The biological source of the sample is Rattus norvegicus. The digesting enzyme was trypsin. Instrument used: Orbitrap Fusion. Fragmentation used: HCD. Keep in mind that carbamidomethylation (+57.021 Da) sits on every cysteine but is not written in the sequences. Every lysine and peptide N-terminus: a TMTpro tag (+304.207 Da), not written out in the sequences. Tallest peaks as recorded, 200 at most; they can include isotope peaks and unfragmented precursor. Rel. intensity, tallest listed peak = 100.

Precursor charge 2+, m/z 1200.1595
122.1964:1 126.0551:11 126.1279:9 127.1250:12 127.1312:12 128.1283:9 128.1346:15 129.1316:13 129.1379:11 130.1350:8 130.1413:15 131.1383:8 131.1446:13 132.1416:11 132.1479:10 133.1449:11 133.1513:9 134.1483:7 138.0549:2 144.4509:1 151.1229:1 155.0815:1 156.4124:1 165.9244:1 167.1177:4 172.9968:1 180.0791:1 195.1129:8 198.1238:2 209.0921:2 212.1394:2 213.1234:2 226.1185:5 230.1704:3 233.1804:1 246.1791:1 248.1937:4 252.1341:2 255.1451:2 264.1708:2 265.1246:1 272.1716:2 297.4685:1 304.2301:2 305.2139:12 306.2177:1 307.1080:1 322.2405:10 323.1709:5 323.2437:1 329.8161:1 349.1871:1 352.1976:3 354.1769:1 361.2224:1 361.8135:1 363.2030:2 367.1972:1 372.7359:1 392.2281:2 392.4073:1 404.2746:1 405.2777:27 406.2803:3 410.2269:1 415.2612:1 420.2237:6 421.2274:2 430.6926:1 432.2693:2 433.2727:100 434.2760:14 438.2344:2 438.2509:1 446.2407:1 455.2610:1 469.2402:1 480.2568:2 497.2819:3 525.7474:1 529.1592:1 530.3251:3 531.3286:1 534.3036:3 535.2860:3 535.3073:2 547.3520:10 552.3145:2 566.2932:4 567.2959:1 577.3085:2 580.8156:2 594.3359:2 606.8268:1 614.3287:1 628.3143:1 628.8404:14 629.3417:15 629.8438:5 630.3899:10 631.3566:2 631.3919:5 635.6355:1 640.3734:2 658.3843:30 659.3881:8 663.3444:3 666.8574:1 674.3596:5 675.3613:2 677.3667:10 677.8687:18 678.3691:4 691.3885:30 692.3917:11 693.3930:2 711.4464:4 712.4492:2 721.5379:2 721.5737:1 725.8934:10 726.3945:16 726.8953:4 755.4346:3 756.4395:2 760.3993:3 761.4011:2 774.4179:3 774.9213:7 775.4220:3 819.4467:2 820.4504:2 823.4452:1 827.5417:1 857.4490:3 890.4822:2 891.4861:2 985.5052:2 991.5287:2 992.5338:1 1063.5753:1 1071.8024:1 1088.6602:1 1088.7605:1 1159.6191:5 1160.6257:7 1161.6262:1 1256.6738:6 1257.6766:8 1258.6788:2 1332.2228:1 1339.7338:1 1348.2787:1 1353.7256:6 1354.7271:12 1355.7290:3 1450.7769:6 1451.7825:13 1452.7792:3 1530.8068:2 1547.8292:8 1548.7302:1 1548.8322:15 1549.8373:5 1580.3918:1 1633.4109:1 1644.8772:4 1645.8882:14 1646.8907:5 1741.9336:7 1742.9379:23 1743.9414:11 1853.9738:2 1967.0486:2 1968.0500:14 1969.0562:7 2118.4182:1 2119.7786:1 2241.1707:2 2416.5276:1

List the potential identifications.
QPQPPPPPPPATAQPPPGAPR - 99%

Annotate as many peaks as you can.
reporter = 126.13, reporter = 127.13, reporter = 127.13, reporter = 128.13, reporter = 128.13, reporter = 129.13, reporter = 129.14, reporter = 130.14, reporter = 130.14, reporter = 131.14, reporter = 131.14, reporter = 132.14, reporter = 132.15, reporter = 133.14, reporter = 133.15, reporter = 134.15, int. PG = 155.08, int. PP-CO = 167.12, int. PP = 195.11, int. PQ-CO = 198.12, int. PQ = 226.12, int. PPG = 252.13, y2-NH3 = 255.15, y2 = 272.17, cleaved tag = 305.21, cleaved tag iso1 = 306.22, int. PQP = 323.17, int. PPPG = 349.19, int. PPPA = 363.20, int. PPAT = 367.20, a1 = 405.28, a1 iso1 = 406.28, int. PQPP = 420.22, int. PQPP iso1 = 421.23, b1 = 433.27, b1 iso1 = 434.28, int. PPATA = 438.23, int. PATAQ = 469.24, y5-NH3 = 480.26, y5 = 497.28, b2 = 530.33, b2 iso1 = 531.33, int. PPPATA = 535.29, int. PPATAQ = 566.29, int. PPATAQ iso1 = 567.30, y6-NH3 = 577.31, y6 = 594.34, int. PQPPPP = 614.33, y13(2+) = 628.84, y13(2+) iso1 = 629.34, y13(2+) iso2 = 629.84, a3 = 630.39, a3 iso1 = 631.39, b3-H2O = 640.37, b3 = 658.38, b3 iso1 = 659.39, y7-NH3 = 674.36, y7-NH3 iso1 = 675.36, y14(2+) = 677.37, y7 = 691.39, y7 iso1 = 692.39, y7 iso2 = 693.39, y15(2+) = 725.89, y15(2+) iso1 = 726.39, y15(2+) iso2 = 726.90, b4 = 755.43, b4 iso1 = 756.44, y16(2+) = 774.42, y8 = 819.45, y8 iso1 = 820.45, y9 = 890.48, y9 iso1 = 891.49, y10 = 991.53, y10 iso1 = 992.53, y12 = 1159.62, y12 iso1 = 1160.63, y12 iso2 = 1161.63, y13 = 1256.67, y13 iso1 = 1257.68, y13 iso2 = 1258.68, y14 = 1353.73, y15 = 1450.78, y16-NH3 = 1530.81, y16 = 1547.83, y16 iso1 = 1548.83, y16 iso2 = 1549.84, y17 = 1644.88, y18 = 1741.93, y20 = 1967.05

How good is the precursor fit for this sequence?
Theoretical m/z 1200.1614; mass error -1.6 ppm.

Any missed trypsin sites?
Zero missed sites.

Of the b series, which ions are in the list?
b1, b2, b3 and b4.

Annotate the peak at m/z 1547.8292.
That peak, m/z 1547.8292, is y16: the last 16 residues (PPPPPATAQPPPGAPR), charge 1+.